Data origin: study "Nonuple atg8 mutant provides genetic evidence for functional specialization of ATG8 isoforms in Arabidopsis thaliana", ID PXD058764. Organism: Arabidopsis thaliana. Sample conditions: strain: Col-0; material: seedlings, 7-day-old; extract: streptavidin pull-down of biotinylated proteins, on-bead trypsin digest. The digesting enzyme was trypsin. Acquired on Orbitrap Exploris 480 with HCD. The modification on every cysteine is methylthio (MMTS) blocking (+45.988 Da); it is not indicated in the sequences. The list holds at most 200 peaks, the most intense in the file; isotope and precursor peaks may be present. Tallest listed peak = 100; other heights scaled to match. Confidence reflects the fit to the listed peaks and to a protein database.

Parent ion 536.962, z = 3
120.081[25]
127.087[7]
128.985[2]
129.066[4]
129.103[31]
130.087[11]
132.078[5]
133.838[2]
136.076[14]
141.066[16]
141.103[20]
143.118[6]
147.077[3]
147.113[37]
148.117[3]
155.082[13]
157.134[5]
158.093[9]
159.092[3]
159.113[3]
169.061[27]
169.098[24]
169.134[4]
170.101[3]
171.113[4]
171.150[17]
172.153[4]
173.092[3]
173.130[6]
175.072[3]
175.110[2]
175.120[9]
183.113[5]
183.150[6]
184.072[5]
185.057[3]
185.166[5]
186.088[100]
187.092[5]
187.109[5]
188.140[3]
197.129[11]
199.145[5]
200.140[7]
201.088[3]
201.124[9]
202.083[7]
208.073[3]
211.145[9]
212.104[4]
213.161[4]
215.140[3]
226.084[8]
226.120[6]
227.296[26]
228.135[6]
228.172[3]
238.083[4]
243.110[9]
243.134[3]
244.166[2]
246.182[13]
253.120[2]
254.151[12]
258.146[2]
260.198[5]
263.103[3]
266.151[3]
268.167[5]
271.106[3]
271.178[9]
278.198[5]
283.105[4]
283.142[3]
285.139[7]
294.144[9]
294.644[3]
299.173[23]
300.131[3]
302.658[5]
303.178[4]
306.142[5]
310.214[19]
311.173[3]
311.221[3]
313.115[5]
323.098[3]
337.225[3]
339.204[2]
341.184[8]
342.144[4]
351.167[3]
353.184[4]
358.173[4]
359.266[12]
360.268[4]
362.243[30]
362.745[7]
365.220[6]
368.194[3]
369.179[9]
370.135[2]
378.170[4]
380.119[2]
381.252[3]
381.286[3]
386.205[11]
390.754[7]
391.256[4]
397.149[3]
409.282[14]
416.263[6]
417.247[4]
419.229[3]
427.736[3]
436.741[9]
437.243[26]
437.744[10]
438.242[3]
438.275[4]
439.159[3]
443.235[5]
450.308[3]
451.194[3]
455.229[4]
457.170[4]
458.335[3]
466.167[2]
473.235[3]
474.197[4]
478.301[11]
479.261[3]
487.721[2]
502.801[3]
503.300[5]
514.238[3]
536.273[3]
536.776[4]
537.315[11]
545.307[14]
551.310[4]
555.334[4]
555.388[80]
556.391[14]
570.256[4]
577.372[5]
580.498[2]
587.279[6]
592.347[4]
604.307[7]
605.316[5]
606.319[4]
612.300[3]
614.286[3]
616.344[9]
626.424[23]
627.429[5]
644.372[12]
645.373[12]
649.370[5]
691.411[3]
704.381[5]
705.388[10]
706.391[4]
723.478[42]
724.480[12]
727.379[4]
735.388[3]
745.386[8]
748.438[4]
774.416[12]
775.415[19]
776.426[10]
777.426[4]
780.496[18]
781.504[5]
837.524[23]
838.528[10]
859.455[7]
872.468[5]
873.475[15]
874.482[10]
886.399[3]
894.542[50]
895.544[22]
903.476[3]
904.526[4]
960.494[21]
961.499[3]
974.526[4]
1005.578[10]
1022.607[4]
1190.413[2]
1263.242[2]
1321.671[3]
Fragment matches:
y1 147.113
y2 246.182
y3 359.266
y4 458.335
y5 555.388
y5++ 278.198
y6 626.424
y7 723.478
y7++ 362.243
y8 780.496
y8++ 390.754
y9 837.524
y10 894.542
y11 1022.607
b2 186.088
b3 299.173
b4 386.205
b5 473.235
b6 587.279
b10 886.399
y1-H2O 129.103
y1-NH3 130.087
y2-H2O 228.172
y11-NH3 1005.578
b2-NH3 169.061
b4-H2O 368.194
b4-NH3 369.179
b5-H2O 455.229
b6-NH3 570.256
a2 158.093
a3 271.178
internal GP-CO 127.087
internal PA-CO 141.103
internal SS-CO 147.077
internal GP 155.082
internal PA 169.098
internal PV-CO 169.134
internal IS-CO 173.130
internal SS 175.072
internal IS-H2O 183.113
internal SN-H2O 184.072
internal VL-CO 185.166
internal PV 197.129
internal NI-CO 200.140
internal IS 201.124
internal SN 202.083
internal GGP 212.104
internal VL 213.161
internal GPA 226.120
internal NI 228.135
internal NQ 243.110
internal PAP 266.151
internal APV 268.167
internal GGPA 283.142
internal NQG 300.131
internal PVL 310.214
internal PAPV 365.220
internal APVL 381.252
internal PVLV 409.282
internal PAPVL 478.301
internal PAPVLV 577.372
y1 isotope 148.117
internal PA isotope 170.101
b2 isotope 187.092
y3 isotope 360.268
y7++ isotope 362.745
y8++ isotope 391.256
y5 isotope 556.391
y6 isotope 627.429
y7 isotope 724.480
y8 isotope 781.504
y9 isotope 838.528
y10 isotope 895.544
Match: ANISSNQGGGPAPVLVK
How sure: 0.99
Could also be: none
Molecular formula: C69H117N21O23
Calculated monoisotopic mass: 1607.8631 Da
Matched intensity: 57%
Cleavages seen: 15 of 16
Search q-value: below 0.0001
Residues whose order the peaks leave open: A1-N2